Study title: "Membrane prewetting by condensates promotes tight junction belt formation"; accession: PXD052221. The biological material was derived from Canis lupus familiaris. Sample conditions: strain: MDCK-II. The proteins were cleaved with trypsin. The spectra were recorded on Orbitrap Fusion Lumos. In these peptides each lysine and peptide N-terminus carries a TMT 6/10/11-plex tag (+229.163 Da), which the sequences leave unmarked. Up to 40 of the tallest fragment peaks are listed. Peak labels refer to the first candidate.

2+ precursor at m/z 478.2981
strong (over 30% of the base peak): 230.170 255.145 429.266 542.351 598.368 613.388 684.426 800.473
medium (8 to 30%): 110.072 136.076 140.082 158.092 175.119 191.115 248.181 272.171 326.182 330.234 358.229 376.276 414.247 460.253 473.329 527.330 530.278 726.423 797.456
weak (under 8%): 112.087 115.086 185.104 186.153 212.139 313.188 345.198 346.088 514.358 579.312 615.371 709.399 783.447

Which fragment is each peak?
112.087 (imm R-NH3); 158.092 (y1-NH3); 175.119 (y1); 230.170 (whole tag); 255.145 (y2-NH3); 272.171 (y2); 326.182 (y3-NH3); 330.234 (a1); 358.229 (b1); 414.247 (y4); 429.266 (b2); 514.358 (a3); 527.330 (y5); 542.351 (b3); 598.368 (y6); 613.388 (b4); 684.426 (b5)

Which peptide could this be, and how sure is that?
1) QALAAPR - 99%

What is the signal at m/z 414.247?
The ion observed at m/z 414.247 is y4. It represents the last 4 residues (AAPR), charge 1+.

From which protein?
Vacuolar protein sorting-associated protein 51 homolog (VPS51, A0A8C0MUA6), residues 426 to 432.

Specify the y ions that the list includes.
y1, y2, y4, y5 and y6.